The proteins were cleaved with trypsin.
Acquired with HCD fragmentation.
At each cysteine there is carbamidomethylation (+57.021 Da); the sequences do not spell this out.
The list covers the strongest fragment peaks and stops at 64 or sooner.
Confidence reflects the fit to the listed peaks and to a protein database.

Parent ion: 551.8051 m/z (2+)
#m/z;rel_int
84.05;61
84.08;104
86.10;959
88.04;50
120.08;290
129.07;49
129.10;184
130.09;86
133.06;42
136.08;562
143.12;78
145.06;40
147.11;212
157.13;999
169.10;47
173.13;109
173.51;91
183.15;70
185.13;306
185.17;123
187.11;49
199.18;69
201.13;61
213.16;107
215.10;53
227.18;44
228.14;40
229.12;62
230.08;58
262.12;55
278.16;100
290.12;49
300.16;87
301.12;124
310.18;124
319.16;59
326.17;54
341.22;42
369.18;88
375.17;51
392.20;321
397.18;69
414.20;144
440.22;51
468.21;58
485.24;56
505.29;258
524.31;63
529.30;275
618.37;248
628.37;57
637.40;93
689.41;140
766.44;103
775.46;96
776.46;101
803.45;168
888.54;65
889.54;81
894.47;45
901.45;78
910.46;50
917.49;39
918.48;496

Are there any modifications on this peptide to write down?
No reportable modification.

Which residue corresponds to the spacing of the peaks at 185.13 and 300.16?
The gap comes to 115.03. The residue that fits is aspartate (D), residue mass 115.03.

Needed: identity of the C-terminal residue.
Lysine, symbol K.

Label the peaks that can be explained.
y1 = 147.11 | y2 = 278.16 | y3 = 392.20 | y4 = 505.29 | y5 = 618.37 | y6 = 689.41 | y7 = 803.45 | y8 = 918.48 | b2 = 185.13 | b3 = 300.16 | b4 = 414.20 | b5 = 485.24 | y1-H2O = 129.10 | y1-NH3 = 130.09 | y3-NH3 = 375.17 | y8-NH3 = 901.45 | b4-NH3 = 397.18 | b5-NH3 = 468.21 | a2 = 157.13 | internal LI-CO = 199.18 | internal LD-CO = 201.13 | internal LI = 227.18 | internal IN = 228.14 | internal LD = 229.12 | internal DN = 230.08 | internal DNA = 301.12 | internal LIN = 341.22 | immonium K-NH3 = 84.08 | immonium L/I = 86.10 | immonium D = 88.04

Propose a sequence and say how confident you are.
{"ALDNALINMK": "99%"}

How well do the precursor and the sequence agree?
The error is +9.4 ppm relative to the theoretical m/z of 551.7999.

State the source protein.
Glycogen phosphorylase (GPH1, P06738), residues 134 to 143.